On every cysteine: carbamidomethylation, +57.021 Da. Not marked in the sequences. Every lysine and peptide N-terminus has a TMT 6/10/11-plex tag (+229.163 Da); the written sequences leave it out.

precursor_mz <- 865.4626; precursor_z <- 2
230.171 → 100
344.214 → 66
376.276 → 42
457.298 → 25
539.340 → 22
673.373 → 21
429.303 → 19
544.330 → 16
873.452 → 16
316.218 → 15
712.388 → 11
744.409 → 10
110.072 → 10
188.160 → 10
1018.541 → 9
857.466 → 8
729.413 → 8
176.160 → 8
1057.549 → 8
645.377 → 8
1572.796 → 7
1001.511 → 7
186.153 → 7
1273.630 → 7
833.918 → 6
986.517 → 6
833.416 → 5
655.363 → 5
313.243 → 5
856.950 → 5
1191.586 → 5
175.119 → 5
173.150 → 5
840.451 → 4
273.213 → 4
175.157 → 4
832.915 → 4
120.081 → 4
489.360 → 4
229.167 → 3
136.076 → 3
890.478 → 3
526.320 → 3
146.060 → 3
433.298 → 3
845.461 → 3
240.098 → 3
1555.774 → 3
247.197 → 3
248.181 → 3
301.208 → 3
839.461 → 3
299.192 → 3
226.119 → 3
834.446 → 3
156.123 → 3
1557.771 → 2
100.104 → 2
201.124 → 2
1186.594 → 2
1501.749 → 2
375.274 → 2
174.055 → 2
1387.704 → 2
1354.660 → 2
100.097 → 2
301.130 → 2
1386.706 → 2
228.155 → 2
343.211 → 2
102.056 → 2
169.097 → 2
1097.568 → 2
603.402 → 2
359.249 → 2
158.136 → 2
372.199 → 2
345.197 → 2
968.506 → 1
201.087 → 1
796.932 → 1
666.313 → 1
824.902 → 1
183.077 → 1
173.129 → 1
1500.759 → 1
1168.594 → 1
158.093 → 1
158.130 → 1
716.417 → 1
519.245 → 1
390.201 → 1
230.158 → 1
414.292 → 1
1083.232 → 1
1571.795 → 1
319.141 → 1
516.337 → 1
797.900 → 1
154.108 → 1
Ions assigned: 376.276 y(1), 539.340 y(2), 729.413 y(3), 1186.594 y(7), 1273.630 y(8), 1386.706 y(9), 344.214 b(1), 457.298 b(2), 544.330 b(3), 1001.511 b(7), 1191.586 b(8), 1354.660 b(9), 359.249 y(1)-NH3, 712.388 y(3)-NH3, 840.451 y(4)-H2O, 1168.594 y(7)-H2O, 526.320 b(3)-H2O, 655.363 b(4)-NH3, 316.218 a(1), 429.303 a(2), 516.337 a(3), 856.950 prec-NH3++, 173.129 int. LS-CO, 183.077 int. AE-H2O, 201.087 int. AE, 201.124 int. LS, 102.056 imm. E, 136.076 imm. Y, 230.171 whole tag, 1387.704 y(9) isotope
Suggested sequence: NLSQAEEW[Trp->Kynurenin]YK
ID confidence: 0.70
Could also be: NLQSAEEW[Trp->Kynurenin]YK [0.05]; none of these [0.25]
Observed mass: 1728.911 Da

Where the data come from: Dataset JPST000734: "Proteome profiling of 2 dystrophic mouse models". The sample was obtained from Mus musculus. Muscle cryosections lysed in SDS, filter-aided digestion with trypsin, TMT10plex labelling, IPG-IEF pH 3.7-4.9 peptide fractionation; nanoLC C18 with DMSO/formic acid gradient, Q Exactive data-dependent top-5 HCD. Recorded for this sample: strain: C57BL/6 background; material: tibialis anterior muscle; health: mixed: healthy and Duchenne muscular dystrophy models; time: 16 weeks of age; multiplexed genotypes: wild type, mdx, mdx52 (3 mice each); fraction: IEF fraction 53. enzyme=trypsin. MS/MS on Q Exactive, fragmentation by HCD.